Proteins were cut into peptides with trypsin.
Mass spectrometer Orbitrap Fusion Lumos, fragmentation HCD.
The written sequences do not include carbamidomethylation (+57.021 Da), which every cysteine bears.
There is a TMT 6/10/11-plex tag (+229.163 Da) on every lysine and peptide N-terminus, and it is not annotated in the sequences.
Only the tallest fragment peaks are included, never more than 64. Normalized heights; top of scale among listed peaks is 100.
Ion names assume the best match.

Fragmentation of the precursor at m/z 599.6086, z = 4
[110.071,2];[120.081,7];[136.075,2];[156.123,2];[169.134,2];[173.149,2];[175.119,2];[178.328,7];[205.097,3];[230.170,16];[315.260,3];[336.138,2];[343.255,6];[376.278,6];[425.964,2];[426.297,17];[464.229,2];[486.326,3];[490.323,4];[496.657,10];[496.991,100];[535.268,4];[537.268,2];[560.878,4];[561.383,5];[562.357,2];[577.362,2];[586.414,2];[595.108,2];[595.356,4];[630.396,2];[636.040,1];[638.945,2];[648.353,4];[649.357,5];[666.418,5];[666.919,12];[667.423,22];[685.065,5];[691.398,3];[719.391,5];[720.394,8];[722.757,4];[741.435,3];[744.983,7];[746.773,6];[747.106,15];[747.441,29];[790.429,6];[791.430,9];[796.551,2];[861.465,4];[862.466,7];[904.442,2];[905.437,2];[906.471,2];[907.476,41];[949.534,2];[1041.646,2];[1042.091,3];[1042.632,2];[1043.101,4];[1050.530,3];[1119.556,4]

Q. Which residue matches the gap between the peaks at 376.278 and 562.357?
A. That is a gap of 186.079, so it matches tryptophan (W) (residue mass 186.079).

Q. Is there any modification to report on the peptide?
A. No, nothing to report.

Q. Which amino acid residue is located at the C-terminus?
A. That is lysine (K).

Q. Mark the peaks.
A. imm F = 120.081; cleaved tag = 230.170; a1 = 315.260; b1 = 343.255; y1 = 376.278; y4+++ = 426.297; b2 = 490.323; y6+++ = 496.991; y2 = 562.357; b3 = 577.362; precursor-H2O++++ = 595.108; precursor-NH3++++ = 595.356; y10+++ = 636.040; y4++ = 638.945; y11+++ = 685.065; b4 = 691.398; y6++ = 744.983; b6 = 907.476; b8 = 1119.556

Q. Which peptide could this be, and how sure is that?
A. IFSNTDPDKKWK, 99%

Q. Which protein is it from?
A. Endoribonuclease LACTB2 (LACTB2, Q53H82), residues 274 to 285.

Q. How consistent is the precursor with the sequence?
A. The calculated value is m/z 599.6093, and the resulting error is -1.2 ppm.

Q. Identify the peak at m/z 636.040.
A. Peak at m/z 636.040, assigned y10+++: the last 10 residues (SNTDPDKKWK), charge 3+.

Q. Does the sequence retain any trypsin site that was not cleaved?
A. 2, after K9 and K10.